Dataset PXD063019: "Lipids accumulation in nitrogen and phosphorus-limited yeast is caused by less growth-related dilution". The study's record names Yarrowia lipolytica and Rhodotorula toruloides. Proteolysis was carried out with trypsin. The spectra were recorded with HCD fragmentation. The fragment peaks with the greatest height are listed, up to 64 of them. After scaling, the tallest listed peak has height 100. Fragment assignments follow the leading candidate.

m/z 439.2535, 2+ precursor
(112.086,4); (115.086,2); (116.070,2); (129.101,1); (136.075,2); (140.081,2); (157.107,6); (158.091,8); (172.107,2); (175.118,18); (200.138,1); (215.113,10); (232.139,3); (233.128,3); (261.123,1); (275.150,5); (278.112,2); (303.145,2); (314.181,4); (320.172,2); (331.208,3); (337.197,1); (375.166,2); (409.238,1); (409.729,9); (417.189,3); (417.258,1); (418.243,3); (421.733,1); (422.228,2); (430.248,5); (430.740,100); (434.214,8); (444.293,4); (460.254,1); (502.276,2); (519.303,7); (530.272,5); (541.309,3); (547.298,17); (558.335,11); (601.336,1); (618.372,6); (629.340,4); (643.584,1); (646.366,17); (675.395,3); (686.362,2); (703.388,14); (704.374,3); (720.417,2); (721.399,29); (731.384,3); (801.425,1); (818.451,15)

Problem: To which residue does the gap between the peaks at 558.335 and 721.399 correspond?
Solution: The observed gap, 163.064, agrees with the residue mass of tyrosine (Y), 163.063.

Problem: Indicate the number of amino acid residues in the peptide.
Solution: It contains 7 residues.

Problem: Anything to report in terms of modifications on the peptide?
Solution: No.

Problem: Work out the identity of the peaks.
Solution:
112.086: Imm-R-NH3
136.075: Imm-Y
157.107: y1-H2O
158.091: y1-NH3
175.118: y1
215.113: y2-NH3
232.139: y2
278.112: int YN
303.145: b2-NH3
314.181: y3-NH3
320.172: b2
331.208: y3
417.189: b3-NH3
430.248: precursor-H2O²⁺
430.740: precursor-NH3²⁺
434.214: b3
444.293: y4
519.303: a4
530.272: b4-NH3
541.309: y5-NH3
547.298: b4
558.335: y5
618.372: a5
629.340: b5-NH3
646.366: b5
675.395: a6
686.362: b6-NH3
703.388: b6
704.374: y6-NH3
721.399: y6

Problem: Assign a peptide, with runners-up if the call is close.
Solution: RYNIVGR
Certainty: high

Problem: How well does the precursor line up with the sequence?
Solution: With a calculated m/z of 439.2538, the error comes to -0.6 ppm.

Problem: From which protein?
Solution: Cytochrome b5 heme-binding domain-containing protein (FGENESH: predicted gene_16.139, A0A0K3CRC4, Rhodotorula toruloides), residues 293 to 299 (shared; other genes: 2).

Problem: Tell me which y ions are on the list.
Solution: y1, y2, y3, y4, y5 and y6.

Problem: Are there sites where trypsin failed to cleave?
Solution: Missed sites: 1, after R1.